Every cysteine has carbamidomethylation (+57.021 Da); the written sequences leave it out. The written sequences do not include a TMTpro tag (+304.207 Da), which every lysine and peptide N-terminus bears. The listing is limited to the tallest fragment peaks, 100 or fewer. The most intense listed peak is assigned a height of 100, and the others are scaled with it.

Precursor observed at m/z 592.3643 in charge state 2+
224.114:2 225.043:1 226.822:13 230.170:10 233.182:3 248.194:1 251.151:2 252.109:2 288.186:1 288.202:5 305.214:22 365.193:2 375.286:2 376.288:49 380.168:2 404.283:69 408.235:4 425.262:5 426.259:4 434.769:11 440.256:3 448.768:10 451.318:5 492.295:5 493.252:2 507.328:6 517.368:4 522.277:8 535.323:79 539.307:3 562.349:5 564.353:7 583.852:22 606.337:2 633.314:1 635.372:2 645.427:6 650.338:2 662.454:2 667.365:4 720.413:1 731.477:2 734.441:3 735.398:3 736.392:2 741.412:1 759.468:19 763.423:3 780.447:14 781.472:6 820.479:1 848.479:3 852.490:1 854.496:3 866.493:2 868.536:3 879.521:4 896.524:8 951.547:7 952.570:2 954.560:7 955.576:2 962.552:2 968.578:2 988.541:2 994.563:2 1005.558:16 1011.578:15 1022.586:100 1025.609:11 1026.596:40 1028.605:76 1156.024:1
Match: VLQNHLR
Certainty: 0.99
Mass error: -1.5 ppm
Cleavages seen: 5 of 6
Residues whose order the peaks leave open: L6-R7
Fragment ions:
ion	m/z
y2	288.202
y3	425.262
y4	539.307
y5	667.365
y6	780.447
b1	404.283
b2	517.368
b3	645.427
b4	759.468
b5	896.524
b5^2+	448.768
y3-NH3	408.235
y4-NH3	522.277
y5-NH3	650.338
y6-NH3	763.423
b5-NH3^2+	440.256
a1	376.288
a4	731.477
a5	868.536
prec-NH3^2+	583.852
internal NHL	365.193
internal QNH	380.168
internal LQNH	493.252
whole tag	305.214

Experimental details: Protease for the digest: trypsin. For these measurements the instrument was Orbitrap Fusion Lumos.